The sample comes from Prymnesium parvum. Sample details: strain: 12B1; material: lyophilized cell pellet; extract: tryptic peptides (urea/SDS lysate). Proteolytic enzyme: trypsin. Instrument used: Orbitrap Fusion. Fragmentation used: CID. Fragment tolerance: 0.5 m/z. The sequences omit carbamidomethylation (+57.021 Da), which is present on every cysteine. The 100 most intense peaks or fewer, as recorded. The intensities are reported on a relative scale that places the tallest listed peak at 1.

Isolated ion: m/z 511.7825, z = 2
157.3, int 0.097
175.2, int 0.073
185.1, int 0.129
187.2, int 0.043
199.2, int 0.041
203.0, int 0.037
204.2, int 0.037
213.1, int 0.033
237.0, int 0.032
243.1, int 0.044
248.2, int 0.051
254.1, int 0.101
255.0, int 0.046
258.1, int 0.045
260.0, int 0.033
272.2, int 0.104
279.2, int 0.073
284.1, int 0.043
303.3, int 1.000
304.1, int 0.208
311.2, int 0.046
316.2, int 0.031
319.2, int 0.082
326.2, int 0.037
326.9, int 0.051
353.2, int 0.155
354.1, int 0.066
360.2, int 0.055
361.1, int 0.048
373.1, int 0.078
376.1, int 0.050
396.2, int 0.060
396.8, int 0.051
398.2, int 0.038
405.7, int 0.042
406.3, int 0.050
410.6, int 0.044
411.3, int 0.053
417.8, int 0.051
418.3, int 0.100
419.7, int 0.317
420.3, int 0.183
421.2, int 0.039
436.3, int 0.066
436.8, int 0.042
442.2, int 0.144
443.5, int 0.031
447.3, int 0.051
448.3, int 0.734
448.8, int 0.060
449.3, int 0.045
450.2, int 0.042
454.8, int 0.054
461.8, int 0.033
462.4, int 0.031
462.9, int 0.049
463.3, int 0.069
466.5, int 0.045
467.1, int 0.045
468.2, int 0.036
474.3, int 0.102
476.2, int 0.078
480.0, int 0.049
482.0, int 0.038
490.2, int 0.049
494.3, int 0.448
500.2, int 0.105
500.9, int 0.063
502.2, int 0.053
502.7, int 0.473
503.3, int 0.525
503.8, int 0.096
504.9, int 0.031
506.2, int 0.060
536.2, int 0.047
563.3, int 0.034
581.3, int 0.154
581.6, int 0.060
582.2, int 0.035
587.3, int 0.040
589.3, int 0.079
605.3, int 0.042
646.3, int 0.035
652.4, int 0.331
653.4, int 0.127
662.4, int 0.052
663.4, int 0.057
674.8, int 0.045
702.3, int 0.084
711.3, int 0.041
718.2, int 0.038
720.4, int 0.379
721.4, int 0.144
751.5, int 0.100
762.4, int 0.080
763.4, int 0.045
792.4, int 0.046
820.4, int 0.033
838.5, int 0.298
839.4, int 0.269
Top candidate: ALSVAYDKR, 99%
Mods: none | Explained intensity: 42% | Cleavages seen: 7 of 8 | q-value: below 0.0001 | From protein: EF-hand domain-containing protein (AB1Y20_016585, A0AB34IBS7) | Residues: 328-336 | Protein's organism: Prymnesium parvum | Neutral mass: 1021.550 Da | Residues whose order the peaks leave open: A1-L2
Assignments: y1 +R 175.2 | y2 +K 303.3 | y3 +D 418.3 | y4 +Y 581.3 | y5 +A 652.4 | y6 +V 751.5 | y7 +S 838.5 | y7^2+ 419.7 | b2 +AL 185.1 | b3 +S 272.2 | b5 +VA 442.2 | b6 +Y 605.3 | b7 +D 720.4 | y4-18 563.3 | b3-18 254.1 | b4-18 353.2 | b6-18 587.3 | b7-18 702.3 | a2 or y1-18 157.3 | precursor-18^2+ 502.7 | y5 M+1 653.4 | b7 M+1 721.4